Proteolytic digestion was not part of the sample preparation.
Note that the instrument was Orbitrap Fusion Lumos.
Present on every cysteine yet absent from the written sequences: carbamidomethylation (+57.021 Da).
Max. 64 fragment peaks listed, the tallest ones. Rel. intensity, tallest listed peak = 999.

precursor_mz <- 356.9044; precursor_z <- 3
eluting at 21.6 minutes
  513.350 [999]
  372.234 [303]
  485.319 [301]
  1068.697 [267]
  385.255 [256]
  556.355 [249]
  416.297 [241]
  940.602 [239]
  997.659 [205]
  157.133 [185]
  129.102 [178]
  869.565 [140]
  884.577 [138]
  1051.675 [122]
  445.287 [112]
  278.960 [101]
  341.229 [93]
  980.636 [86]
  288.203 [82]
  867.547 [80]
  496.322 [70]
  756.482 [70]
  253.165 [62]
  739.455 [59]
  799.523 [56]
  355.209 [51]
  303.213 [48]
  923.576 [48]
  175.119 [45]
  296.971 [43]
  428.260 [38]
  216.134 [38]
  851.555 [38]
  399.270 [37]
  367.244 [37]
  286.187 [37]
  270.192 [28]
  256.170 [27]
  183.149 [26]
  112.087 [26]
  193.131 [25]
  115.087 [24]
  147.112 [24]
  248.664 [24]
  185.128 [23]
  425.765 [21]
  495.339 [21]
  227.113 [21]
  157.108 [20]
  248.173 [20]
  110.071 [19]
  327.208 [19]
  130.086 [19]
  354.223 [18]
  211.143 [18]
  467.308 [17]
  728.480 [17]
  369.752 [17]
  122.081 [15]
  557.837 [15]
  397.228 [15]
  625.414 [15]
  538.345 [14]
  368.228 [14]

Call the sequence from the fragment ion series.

The precursor at m/z 356.9044 with charge 3+ has a neutral mass of 1067.691 Da.

y-ion series, C-terminus onward, starting at 19.018 (water plus a proton):
y1 147.112: +128.094 = K
y2 303.213: +156.101 = R
y3 416.297: +113.084 = L/I
y4 513.350: +97.053 = P
y6 728.480: +215.130 = a gap that fits K + S (order open)
y7 884.577: +156.097 = R
y8 997.659: +113.082 = L/I
Gap from the last y ion to MH+: 71.04 = A

Reading from the N-terminal end, the b series starts at a proton (1.007):
b2 185.128: +184.121 = a gap that fits A + L/I (order open)
b3 341.229: +156.101 = R
b4 428.260: +87.031 = S
b5 556.355: +128.095 = K

The matched peptide reads AIRSKPLRK and has a calculated mass of 1067.693 Da. The masses do not tell L from I, so that choice is not read from the ladders.

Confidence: high, 99%
Assigned peaks: 513.35 is y4; 372.23 is int(RSK); 485.32 is int(IRSK); 1068.70 is p; 556.36 is b5; 416.30 is y3; 997.66 is y8; 157.13 is a2; 129.10 is y1-H2O; 884.58 is y7; 341.23 is b3; 980.64 is y8-NH3; 867.55 is y7-NH3; 496.32 is y4-NH3; 303.21 is y2; 428.26 is b4; 216.13 is int(SK); 399.27 is y3-NH3; 367.24 is int(PLR); 286.19 is y2-NH3; 270.19 is int(IR); 183.15 is int(PL-CO); 112.09 is imm R-NH3; 147.11 is y1; 248.66 is y4-NH3^2; 185.13 is b2; 495.34 is y4-H2O; 327.21 is b6^2; 130.09 is y1-NH3; 354.22 is int(RSK-H2O); 211.14 is int(PL); 728.48 is y6; 538.35 is b5-H2O